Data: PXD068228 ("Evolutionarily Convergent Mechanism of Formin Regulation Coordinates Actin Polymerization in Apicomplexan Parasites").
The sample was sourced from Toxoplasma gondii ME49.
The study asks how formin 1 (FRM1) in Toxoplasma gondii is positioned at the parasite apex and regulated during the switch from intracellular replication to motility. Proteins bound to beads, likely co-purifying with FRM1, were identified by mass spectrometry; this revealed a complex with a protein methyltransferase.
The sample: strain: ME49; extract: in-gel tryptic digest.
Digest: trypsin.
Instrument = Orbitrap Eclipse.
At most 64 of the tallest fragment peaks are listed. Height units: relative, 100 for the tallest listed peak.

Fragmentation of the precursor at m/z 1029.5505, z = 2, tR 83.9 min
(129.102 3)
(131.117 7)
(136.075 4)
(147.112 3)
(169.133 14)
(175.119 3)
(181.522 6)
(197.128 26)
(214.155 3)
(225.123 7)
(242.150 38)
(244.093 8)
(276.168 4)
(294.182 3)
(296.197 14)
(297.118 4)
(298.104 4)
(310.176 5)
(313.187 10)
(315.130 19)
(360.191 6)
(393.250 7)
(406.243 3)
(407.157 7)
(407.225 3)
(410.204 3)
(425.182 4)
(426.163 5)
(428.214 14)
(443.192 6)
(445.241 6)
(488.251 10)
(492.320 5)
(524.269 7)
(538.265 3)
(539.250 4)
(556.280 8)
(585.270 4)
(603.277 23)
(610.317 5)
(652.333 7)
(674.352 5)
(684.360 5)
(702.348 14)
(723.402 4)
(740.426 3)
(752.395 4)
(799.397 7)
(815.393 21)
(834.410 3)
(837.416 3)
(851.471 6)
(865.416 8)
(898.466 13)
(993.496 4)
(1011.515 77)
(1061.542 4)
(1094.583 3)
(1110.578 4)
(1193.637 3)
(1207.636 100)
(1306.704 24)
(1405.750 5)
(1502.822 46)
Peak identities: y10 = 1207.636 | y8 = 1011.515 | y13 = 1502.822 | b2 = 242.150 | internal-PV = 197.128 | y11 = 1306.704 | internal-PVYQD = 603.277 | y6 = 815.393 | internal-QAD = 315.130 | internal-PV-CO = 169.133 | b4 = 428.214 | internal-PVYQDV = 702.348 | internal-PVV = 296.197 | b3 = 313.187 | internal-PVYQ = 488.251 | internal-DQ = 244.093 | y5 = 652.333 | b2-NH3 = 225.123 | internal-PVVP = 393.250 | internal-YQD = 407.157 | y4 = 524.269 | b8 = 851.471 | internal-PVY = 360.191 | internal-QADQ = 443.192 | internal-PVVPV = 492.320 | y2 = 310.176 | Y immonium = 136.075 | y8-H2O = 993.496 | b7 = 752.395 | y9 = 1110.578 | b5-NH3 = 539.250 | y1 = 147.112 | internal-PVP = 294.182 | b5-H2O = 538.265 | a2 = 214.155 | b4-H2O = 410.204 | y1-H2O = 129.102
Best candidate: LQADQPVVPVPVYQDVYK (prob. 99%)
Mods: none
Molecular formula: C96H148N22O28
Calculated monoisotopic mass: 2057.0833 Da
Backbone bonds with an ion: 13 of 17
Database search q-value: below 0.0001
Species: Toxoplasma gondii
Observed mass: 2057.086 Da
Residues whose order the peaks leave open: L1-Q2, P6-V7, P11-V12, D15-V16